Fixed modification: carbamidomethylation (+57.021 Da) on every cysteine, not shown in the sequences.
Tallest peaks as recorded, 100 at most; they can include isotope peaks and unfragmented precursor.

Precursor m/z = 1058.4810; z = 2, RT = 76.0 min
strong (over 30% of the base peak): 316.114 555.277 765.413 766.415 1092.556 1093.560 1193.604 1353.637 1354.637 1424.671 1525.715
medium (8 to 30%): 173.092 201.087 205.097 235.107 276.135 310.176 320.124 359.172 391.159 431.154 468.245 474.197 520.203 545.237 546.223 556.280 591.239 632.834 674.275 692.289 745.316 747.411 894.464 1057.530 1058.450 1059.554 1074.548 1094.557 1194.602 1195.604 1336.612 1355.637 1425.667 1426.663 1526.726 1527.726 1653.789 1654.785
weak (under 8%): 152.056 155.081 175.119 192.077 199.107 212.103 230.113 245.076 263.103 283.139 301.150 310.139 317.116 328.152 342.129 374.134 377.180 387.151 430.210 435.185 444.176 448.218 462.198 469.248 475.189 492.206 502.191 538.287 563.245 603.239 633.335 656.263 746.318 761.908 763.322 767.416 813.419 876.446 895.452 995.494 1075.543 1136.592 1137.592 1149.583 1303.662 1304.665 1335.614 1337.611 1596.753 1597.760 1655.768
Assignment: AEDFGATACTPTEPISGTYK
Match confidence: 99%
Elemental formula: C91H138N22O34S
Monoisotopic mass: 2114.9467 Da
Error: +0.4 ppm
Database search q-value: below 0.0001
Protein's organism: Ruegeria pomeroyi
Precursor neutral mass: 2114.947 Da
Order not shown by the fragments: A1-E2, P11-T12, P14-I15, G17-T18, Y19-K20
Assigned peaks: y2 = 310.176 | y4 = 468.245 | y5 = 555.277 | y7 = 765.413 | y8 = 894.464 | y10 = 1092.556 | y11 = 1193.604 | y12 = 1353.637 | y13 = 1424.671 | y14 = 1525.715 | y15 = 1596.753 | y16 = 1653.789 | b2 = 201.087 | b3 = 316.114 | b5 = 520.203 | b6 = 591.239 | b7 = 692.289 | b8 = 763.322 | y8-H2O = 876.446 | y10-H2O = 1074.548 | y12-H2O = 1335.614 | y12-NH3 = 1336.612 | b5-H2O = 502.191 | b7-H2O = 674.275 | b8-H2O = 745.316 | a2 = 173.092 | a5 = 492.206 | a6 = 563.245 | int TP = 199.107 | int FG = 205.097 | int GAT-H2O = 212.103 | int GAT = 230.113 | int DF-CO = 235.107 | int ED = 245.076 | int DF = 263.103 | int FGA = 276.135 | int GATA = 301.150 | int PTE-H2O = 310.139 | int DFG = 320.124 | int PTE = 328.152 | int FGAT = 377.180 | int DFGA = 391.159 | int PTEPI = 538.287 | b3 M+1 = 317.116 | y4 M+1 = 469.248 | y5 M+1 = 556.280 | b8-H2O M+1 = 746.318 | y7 M+1 = 766.415 | y7 M+2 = 767.416 | y10-H2O M+1 = 1075.543 | y10 M+1 = 1093.560 | y10 M+2 = 1094.557 | y11 M+1 = 1194.602 | y11 M+2 = 1195.604 | y12-NH3 M+1 = 1337.611 | y12 M+1 = 1354.637 | y12 M+2 = 1355.637 | y13 M+1 = 1425.667 | y13 M+2 = 1426.663 | y14 M+1 = 1526.726 | y14 M+2 = 1527.726 | y15 M+1 = 1597.760 | y16 M+1 = 1654.785

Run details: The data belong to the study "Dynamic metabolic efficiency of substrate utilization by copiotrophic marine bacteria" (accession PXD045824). Species listed for the study: Alteromonas macleodii and Ruegeria pomeroyi DSS-3. Sample details: strain: DSS-3; material: cells; medium: glucose + acetate. The digest was prepared with trypsin. Spectrometer: Orbitrap Fusion.